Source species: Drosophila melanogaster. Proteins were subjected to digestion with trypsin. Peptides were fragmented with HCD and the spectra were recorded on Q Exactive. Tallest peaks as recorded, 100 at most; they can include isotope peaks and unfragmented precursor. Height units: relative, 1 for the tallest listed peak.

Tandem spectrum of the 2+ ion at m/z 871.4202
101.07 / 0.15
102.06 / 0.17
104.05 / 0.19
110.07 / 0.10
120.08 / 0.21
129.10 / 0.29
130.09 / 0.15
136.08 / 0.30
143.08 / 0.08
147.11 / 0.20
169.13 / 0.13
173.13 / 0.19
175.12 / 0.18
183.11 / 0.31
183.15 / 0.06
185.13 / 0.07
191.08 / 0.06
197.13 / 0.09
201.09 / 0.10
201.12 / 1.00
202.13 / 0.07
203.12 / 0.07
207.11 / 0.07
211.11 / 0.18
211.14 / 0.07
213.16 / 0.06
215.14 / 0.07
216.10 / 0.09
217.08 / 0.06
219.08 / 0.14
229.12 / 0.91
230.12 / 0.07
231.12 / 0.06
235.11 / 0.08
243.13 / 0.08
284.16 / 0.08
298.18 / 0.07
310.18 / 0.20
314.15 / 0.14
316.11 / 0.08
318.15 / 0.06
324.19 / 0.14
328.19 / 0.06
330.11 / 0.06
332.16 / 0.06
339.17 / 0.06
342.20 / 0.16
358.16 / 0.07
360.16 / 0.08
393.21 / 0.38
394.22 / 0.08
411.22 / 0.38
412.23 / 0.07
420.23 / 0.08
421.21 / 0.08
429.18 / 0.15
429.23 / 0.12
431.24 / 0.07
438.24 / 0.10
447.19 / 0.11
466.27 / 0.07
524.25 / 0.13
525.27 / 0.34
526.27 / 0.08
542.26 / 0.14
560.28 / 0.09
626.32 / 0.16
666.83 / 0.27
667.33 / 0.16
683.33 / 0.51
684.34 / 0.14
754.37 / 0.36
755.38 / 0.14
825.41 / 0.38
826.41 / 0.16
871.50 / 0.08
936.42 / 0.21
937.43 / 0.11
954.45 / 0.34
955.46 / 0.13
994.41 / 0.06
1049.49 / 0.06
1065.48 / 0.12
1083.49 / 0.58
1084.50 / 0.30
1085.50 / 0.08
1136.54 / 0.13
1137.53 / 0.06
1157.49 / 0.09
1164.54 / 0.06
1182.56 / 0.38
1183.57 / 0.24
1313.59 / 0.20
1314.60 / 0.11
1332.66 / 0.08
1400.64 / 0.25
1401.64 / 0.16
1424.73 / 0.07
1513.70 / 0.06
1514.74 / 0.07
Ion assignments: 147.11 -> y1, 310.18 -> y2, 438.24 -> y3, 525.27 -> y4, 626.32 -> y5, 683.33 -> y6, 754.37 -> y7, 825.41 -> y8, 954.45 -> y9, 1083.49 -> y10, 1182.56 -> y11, 1313.59 -> y12, 1400.64 -> y13, 229.12 -> b2, 342.20 -> b3, 429.23 -> b4, 560.28 -> b5, 129.10 -> y1-H2O, 130.09 -> y1-NH3, 421.21 -> y3-NH3, 1065.48 -> y10-H2O, 211.11 -> b2-H2O, 324.19 -> b3-H2O, 411.22 -> b4-H2O, 542.26 -> b5-H2O, 102.06 -> a1, 201.12 -> a2, 143.08 -> int AA, 191.08 -> int SM-CO, 201.09 -> int EA, 203.12 -> int MV-CO, 213.16 -> int VL, 216.10 -> int SQ, 219.08 -> int SM, 231.12 -> int MV, 314.15 -> int LSM-H2O, 318.15 -> int SMV, 332.16 -> int LSM, 358.16 -> int VEE, 360.16 -> int MVE, 447.19 -> int SMVE, 101.07 -> immonium Q, 104.05 -> immonium M, 136.08 -> immonium Y, 202.13 -> a2 iso1, 230.12 -> b2 iso1, 412.23 -> b4-H2O iso1, 526.27 -> y4 iso1, 684.34 -> y6 iso1, 755.38 -> y7 iso1, 826.41 -> y8 iso1, 955.46 -> y9 iso1, 1084.50 -> y10 iso1, 1085.50 -> y10 iso2, 1183.57 -> y11 iso1, 1314.60 -> y12 iso1, 1401.64 -> y13 iso1
Possible sequences:
* EVLSMVEEAAGTSQYK - high
Modifications: none; Monoisotopic mass: 1740.8240 Da; Precursor error: +1.1 ppm; Explained intensity: 71%; Bonds covered: 14 of 15; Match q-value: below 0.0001; Residues the ladder does not order: E1-V2